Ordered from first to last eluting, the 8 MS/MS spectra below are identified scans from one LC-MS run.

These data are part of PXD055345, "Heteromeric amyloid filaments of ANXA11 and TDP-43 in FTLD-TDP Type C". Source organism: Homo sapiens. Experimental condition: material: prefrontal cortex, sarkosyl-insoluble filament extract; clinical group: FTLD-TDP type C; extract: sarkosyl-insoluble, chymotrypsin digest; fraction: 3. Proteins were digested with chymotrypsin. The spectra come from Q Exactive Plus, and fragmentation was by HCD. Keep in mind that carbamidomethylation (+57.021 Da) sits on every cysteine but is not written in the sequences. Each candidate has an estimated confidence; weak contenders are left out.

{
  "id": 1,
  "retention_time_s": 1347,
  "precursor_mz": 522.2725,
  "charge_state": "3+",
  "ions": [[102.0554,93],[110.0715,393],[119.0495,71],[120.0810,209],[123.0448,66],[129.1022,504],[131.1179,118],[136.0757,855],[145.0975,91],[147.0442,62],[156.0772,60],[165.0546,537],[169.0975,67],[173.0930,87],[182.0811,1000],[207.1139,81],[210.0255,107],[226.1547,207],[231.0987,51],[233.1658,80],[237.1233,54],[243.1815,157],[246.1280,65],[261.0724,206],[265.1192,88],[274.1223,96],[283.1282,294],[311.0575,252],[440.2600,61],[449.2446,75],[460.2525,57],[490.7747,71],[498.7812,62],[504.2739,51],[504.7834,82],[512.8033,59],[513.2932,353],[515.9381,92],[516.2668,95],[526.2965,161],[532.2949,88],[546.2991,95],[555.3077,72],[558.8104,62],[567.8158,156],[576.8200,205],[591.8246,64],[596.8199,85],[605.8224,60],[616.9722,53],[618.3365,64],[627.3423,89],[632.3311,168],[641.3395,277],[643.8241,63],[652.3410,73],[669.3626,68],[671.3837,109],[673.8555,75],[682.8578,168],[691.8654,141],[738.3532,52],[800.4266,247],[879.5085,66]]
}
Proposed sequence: LCHRKLATATETY via the M+1 peak [very high]
Modifications: only the fixed ones; Monoisotopic mass: 1562.7875 Da; Protein match: Unconventional myosin-Va (MYO5A, Q9Y4I1); Location: 375-387
Ion assignments: 102.06 [E immonium] | 110.07 [H immonium] | 136.08 [Y immonium] | 145.10 [int. AT-CO] | 173.09 [int. AT] | 182.08 [y1] | 231.10 [int. TE] | 246.13 [a2] | 265.12 [y2-H2O] | 274.12 [b2] | 283.13 [y2] | 440.26 [b7++] | 490.77 [b8++] | 515.94 [precursor-H2O+++] | 516.27 [precursor-NH3+++] | 526.30 [b9++] | 567.82 [b10-H2O++] | 576.82 [b10++] | 632.33 [b11-H2O++] | 641.34 [b11++] | 682.86 [b12-H2O++] | 691.87 [b12++] | 879.51 [b7]

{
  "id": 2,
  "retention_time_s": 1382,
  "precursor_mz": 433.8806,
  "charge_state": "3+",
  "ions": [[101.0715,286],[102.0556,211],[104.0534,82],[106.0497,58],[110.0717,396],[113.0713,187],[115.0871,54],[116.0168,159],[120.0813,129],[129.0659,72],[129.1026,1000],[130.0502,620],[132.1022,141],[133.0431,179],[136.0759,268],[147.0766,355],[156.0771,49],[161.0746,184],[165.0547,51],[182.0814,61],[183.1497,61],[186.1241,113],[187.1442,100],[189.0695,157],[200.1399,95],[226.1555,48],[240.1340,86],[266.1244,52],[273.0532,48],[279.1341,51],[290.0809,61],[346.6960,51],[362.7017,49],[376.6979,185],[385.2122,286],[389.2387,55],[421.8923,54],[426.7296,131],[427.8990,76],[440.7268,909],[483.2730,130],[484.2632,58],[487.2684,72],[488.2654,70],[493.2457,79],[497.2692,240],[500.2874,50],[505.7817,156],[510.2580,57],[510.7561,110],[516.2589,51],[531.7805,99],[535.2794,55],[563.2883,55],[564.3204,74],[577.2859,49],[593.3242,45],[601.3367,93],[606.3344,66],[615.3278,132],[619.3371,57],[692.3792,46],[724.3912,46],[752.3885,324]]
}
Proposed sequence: GMAKGAVHQLCQ [very high]
Modifications: only the fixed ones; Monoisotopic mass: 1298.6224 Da; Protein match: Dihydropteridine reductase (QDPR, P09417); Location: 151-162
Ion assignments: 101.07 [Q immonium] | 104.05 [M immonium] | 110.07 [H immonium] | 129.07 [y1-H2O] | 130.05 [y1-NH3] | 133.04 [C(cam) immonium] | 147.08 [y1] | 161.07 [a2] | 186.12 [int. KG] | 189.07 [b2] | 200.14 [int. AK] | 266.12 [int. HQ] | 290.08 [y2-NH3] | 376.70 [b8++] | 440.73 [b9++] | 488.27 [b10-H2O++] | 497.27 [b10++] | 516.26 [b6] | 577.29 [b11++] | 615.33 [b7] | 724.39 [a8] | 752.39 [b8]

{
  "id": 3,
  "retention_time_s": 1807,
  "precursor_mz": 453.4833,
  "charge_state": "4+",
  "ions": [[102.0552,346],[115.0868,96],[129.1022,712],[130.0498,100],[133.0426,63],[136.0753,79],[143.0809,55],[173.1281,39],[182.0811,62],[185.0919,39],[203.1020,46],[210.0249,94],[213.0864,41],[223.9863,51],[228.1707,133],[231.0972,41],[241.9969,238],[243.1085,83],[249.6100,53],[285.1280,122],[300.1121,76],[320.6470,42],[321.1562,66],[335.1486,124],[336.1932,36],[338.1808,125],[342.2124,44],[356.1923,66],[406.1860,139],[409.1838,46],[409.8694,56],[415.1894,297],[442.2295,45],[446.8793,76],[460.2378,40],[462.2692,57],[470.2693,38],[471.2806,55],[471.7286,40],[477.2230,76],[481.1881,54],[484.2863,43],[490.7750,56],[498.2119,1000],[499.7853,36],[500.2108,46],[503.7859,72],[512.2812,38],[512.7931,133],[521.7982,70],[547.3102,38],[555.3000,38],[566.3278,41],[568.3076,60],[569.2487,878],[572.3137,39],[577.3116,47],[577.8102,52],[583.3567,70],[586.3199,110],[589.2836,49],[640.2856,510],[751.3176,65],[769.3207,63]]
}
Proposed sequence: VKNQLKETTEAACRY [very high]
Modifications: only the fixed ones; Monoisotopic mass: 1809.9043 Da; Protein match: Glutathione S-transferase kappa 1 (GSTK1, Q9Y2Q3); Location: 164-178
Ion assignments: 102.06 [E immonium] | 115.09 [int. AA-CO] | 133.04 [C(cam) immonium] | 136.08 [Y immonium] | 143.08 [int. AA] | 182.08 [y1] | 185.09 [int. TT-H2O] | 203.10 [int. TT] | 213.09 [int. ET-H2O] | 228.17 [b2] | 231.10 [int. ET] | 243.11 [int. NQ] | 249.61 [y3++] | 285.13 [y4++] | 320.65 [y5++] | 321.16 [y2-NH3] | 338.18 [y2] | 342.21 [b3] | 356.19 [int. NQL] | 460.24 [int. KETT] | 462.27 [b8-H2O++] | 470.27 [b4] | 481.19 [y3-NH3] | 484.29 [int. KNQL] | 498.21 [y3] | 512.79 [b9-H2O++] | 521.80 [b9++] | 566.33 [b5-NH3] | 569.25 [y4] | 577.31 [b10-H2O++] | 577.81 [b10-NH3++] | 583.36 [b5] | 586.32 [b10++] | 640.29 [y5] | 751.32 [y6-H2O] | 769.32 [y6]

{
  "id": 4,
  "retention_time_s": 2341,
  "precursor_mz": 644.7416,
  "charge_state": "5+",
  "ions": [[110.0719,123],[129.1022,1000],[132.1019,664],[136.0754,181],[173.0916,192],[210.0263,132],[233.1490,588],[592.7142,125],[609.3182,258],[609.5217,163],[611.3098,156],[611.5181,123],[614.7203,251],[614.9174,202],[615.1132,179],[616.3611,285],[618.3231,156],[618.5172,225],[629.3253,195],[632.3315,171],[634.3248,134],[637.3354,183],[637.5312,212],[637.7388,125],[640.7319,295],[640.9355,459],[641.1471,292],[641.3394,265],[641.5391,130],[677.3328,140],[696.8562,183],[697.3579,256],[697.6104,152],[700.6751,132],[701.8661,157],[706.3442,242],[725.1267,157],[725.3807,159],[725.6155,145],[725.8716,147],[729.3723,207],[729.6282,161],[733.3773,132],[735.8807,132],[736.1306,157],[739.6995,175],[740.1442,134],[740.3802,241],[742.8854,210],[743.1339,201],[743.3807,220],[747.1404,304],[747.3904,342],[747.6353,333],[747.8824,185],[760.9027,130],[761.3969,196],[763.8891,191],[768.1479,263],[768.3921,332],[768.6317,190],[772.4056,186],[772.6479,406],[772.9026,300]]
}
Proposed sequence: KKEQDYTKLEEKHNEESVSKKNIQATL via the M+2 peak [high]
Modifications: none; Monoisotopic mass: 3216.6626 Da; Protein match: Early endosome antigen 1 (EEA1, Q15075); Location: 313-339
Ion assignments: 110.07 [H immonium] | 129.10 [b2++] | 132.10 [y1] | 136.08 [Y immonium] | 233.15 [y2] | 611.31 [b5-H2O] | 629.33 [b5] | 632.33 [b10++] | 634.32 [b15+++] | 640.73 [precursor-H2O^5] | 640.94 [precursor-NH3^5] | 677.33 [b16+++] | 696.86 [b11++] | 697.36 [b11++ 13C] | 706.34 [b17+++] | 760.90 [b12++] | 772.41 [y14-NH3++] | 772.90 [y14-NH3++ 13C]

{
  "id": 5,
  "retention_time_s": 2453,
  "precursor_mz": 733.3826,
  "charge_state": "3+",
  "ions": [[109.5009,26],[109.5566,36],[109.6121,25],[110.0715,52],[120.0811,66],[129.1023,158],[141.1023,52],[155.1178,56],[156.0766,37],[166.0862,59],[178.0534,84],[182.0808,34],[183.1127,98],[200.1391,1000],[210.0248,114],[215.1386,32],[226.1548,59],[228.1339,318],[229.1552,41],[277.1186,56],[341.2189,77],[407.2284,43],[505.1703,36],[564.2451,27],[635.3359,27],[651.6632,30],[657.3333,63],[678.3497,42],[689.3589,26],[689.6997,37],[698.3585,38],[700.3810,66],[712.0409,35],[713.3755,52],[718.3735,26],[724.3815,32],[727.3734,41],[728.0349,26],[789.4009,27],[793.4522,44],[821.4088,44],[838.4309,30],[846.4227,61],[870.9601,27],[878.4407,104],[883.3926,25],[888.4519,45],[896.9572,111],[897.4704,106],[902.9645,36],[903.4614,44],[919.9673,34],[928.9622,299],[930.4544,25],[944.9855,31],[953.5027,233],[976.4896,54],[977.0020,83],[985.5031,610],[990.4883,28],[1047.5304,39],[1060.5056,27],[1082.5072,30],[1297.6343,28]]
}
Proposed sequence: NILTNSEKSKKAREGVM(ox)EF via the M+1 peak [high]
Modifications: oxidation on M17; Monoisotopic mass: 2196.1209 Da; Protein match: NADH-ubiquinone oxidoreductase 75 kDa subunit, mitochondrial (NDUFS1, P28331); Location: 101-119
Ion assignments: 120.08 [F immonium] | 166.09 [y1] | 200.14 [a2] | 215.14 [int. LT] | 228.13 [b2] | 277.12 [y2-H2O] | 341.22 [b3] | 657.33 [y17+++] | 713.38 [y12++] | 727.37 [precursor-NH3+++] | 821.41 [y14++] | 878.44 [y15++] | 883.39 [y7] | 896.96 [y16-CH4SO++] | 919.97 [y16-H2O++] | 928.96 [y16++] | 953.50 [y17-CH4SO++] | 976.49 [y17-H2O++] | 977.00 [y17-NH3++] | 985.50 [y17++] | 1297.63 [y11]

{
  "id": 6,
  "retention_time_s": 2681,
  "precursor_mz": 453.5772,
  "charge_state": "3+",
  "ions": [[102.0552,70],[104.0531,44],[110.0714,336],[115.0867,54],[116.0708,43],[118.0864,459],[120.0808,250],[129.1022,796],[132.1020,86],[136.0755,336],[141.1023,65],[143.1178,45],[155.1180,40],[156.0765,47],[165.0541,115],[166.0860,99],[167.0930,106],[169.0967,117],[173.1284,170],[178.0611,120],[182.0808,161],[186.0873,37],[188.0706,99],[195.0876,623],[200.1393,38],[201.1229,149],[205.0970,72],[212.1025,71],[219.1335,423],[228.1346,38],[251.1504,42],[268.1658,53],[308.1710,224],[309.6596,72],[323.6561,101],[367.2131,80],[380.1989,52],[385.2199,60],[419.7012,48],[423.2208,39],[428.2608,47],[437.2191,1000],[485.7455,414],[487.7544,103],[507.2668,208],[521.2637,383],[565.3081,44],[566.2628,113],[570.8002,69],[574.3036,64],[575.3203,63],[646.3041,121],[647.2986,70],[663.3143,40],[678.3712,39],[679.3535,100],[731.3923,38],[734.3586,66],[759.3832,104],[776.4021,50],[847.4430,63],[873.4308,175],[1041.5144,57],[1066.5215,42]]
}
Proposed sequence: GHISGGHINPAVTV [very high]
Modifications: none; Monoisotopic mass: 1357.7102 Da; Protein match: Aquaporin-4 (AQP4, P55087); Location: 89-102
Ion assignments: 110.07 [H immonium] | 118.09 [y1] | 141.10 [int. PA-CO] | 167.09 [a2] | 169.10 [int. PA] | 195.09 [b2] | 200.14 [int. IN-CO] | 201.12 [y2-H2O] | 212.10 [int. NP] | 219.13 [y2] | 228.13 [int. IN] | 251.15 [int. HI] | 268.17 [int. PAV] | 308.17 [b3] | 323.66 [b7++] | 380.20 [b8++] | 437.22 [b9++] | 485.75 [b10++] | 521.26 [b11++] | 570.80 [b12++] | 574.30 [y12-NH3++] | 646.30 [b7] | 731.39 [a8] | 759.38 [b8] | 873.43 [b9] | 1041.51 [b11]

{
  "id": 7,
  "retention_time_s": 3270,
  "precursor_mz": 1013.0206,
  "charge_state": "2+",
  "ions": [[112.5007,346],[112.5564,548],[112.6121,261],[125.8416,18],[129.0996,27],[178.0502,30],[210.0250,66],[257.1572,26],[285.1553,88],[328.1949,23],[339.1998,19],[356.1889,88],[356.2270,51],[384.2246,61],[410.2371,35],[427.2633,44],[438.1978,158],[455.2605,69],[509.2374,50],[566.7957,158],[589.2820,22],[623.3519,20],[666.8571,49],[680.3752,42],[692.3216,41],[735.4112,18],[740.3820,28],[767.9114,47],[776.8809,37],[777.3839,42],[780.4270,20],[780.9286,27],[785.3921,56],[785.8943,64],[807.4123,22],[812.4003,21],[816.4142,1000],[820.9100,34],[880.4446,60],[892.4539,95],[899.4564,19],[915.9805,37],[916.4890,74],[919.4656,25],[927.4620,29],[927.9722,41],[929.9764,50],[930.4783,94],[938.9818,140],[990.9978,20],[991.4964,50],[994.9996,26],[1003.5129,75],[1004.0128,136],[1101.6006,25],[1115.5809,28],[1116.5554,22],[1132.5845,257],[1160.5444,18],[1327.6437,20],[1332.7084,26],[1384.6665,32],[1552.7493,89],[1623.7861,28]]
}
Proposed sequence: VAGGVAPAGPDGRARPSDQVF via the M+1 peak [very high]
Modifications: none; Monoisotopic mass: 2023.0235 Da; Protein match: Kelch repeat and BTB domain-containing protein 11 (KBTBD11, O94819); Location: 363-383
Ion assignments: 285.16 [b4] | 339.20 [int. VAPA] | 356.23 [a5] | 384.22 [b5] | 427.26 [a6] | 438.20 [int. PAGPD] | 455.26 [b6] | 566.80 [y10++] | 623.35 [b8] | 666.86 [b15++] | 680.38 [b9] | 692.32 [y6] | 776.88 [y15-NH3++] | 777.38 [y15-NH3++ 13C] | 785.39 [y15++] | 785.89 [y15++ 13C] | 807.41 [b18-H2O++] | 812.40 [y16-NH3++] | 816.41 [b18++] | 820.91 [y16++] | 880.44 [b19++] | 892.45 [b11] | 919.47 [y8] | 927.46 [y19++] | 929.98 [b20++] | 930.48 [b20++ 13C] | 1003.51 [precursor-H2O++] | 1004.01 [precursor-NH3++] | 1132.58 [y10] | 1327.64 [y12-NH3] | 1332.71 [b15] | 1384.67 [y13-NH3] | 1552.75 [y15-NH3] | 1623.79 [y16-NH3]

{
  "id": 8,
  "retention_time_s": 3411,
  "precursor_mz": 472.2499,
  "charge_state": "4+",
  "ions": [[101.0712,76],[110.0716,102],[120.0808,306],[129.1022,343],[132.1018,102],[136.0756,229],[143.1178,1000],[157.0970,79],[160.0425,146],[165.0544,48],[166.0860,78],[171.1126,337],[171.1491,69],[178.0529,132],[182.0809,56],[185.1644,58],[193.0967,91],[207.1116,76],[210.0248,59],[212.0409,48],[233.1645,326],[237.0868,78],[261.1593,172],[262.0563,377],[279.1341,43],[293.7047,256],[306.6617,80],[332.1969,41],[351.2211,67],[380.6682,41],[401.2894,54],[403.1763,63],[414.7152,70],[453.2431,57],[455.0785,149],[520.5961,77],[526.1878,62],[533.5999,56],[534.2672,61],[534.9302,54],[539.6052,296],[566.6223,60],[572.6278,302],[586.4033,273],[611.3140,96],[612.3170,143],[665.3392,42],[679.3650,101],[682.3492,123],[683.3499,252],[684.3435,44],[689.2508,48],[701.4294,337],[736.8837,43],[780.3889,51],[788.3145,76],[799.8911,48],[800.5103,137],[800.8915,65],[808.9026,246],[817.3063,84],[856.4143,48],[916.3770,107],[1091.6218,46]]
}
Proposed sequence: AVVGSDHEYQVN(deam)GKRIL [very high]
Modifications: deamidation on N12; Monoisotopic mass: 1884.9694 Da; Protein match: Septin-9 (SEPTIN9, Q9UHD8); Location: 498-514
Ion assignments: 101.07 [Q immonium] | 110.07 [H immonium] | 129.10 [int. VG-CO] | 132.10 [y1] | 136.08 [Y immonium] | 143.12 [a2] | 157.10 [int. VG] | 171.11 [b2] | 293.70 [y5++] | 351.22 [y6++] | 401.29 [y3] | 453.24 [y11+++] | 520.60 [y13+++] | 539.61 [y14+++] | 572.63 [y15+++] | 586.40 [y5] | 679.37 [y11++] | 701.43 [y6] | 736.88 [y12++] | 780.39 [y13++] | 799.89 [y14-H2O++] | 808.90 [y14++] | 1091.62 [y9]